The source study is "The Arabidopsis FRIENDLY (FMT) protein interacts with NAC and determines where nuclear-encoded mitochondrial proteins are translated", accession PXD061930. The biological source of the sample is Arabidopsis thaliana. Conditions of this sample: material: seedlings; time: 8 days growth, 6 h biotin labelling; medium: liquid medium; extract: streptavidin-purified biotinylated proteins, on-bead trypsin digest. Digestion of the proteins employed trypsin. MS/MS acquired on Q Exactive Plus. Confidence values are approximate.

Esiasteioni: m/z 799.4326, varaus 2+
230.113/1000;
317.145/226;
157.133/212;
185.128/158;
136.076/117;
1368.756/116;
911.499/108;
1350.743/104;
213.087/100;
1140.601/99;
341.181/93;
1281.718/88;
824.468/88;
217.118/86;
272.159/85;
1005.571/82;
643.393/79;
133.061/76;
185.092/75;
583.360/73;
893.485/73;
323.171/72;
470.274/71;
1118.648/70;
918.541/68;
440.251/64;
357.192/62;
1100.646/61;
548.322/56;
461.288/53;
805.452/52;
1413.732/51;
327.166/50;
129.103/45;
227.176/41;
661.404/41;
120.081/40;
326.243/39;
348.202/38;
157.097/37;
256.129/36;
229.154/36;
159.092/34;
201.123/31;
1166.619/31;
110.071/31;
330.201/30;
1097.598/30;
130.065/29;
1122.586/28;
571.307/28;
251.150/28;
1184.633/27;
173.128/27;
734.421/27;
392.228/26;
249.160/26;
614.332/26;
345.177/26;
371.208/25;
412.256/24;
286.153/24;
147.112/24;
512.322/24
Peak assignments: 230.113 -> y2 | 317.145 -> y3 | 157.133 -> a2 | 185.128 -> b2 | 136.076 -> immonium Y | 1368.756 -> b13 | 1350.743 -> b13-H2O | 213.087 -> y2-NH3 | 1140.601 -> y10 | 341.181 -> b4-H2O | 1281.718 -> b12 | 272.159 -> b3 | 1005.571 -> b10 | 133.061 -> y1 | 185.092 -> int. SP | 1118.648 -> b11 | 918.541 -> b9 | 440.251 -> b5-H2O | 1100.646 -> b11-H2O | 548.322 -> int. PIHLS | 461.288 -> int. PIHL | 805.452 -> b8 | 1413.732 -> y13 | 661.404 -> int. PIHLSI | 348.202 -> int. PIH | 157.097 -> int. SP-CO | 201.123 -> int. IS | 110.071 -> immonium H | 1122.586 -> y10-H2O | 251.150 -> int. IH | 173.128 -> int. IS-CO
ID: AISSVPIHLSIYSPN
Estimated probability: 0.99
Theoretical neutral mass: 1596.8512 Da
Precursor error: -0.3 ppm
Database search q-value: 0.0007
Precursor neutral mass: 1596.851 Da
Cleavage: one end was not made by the enzyme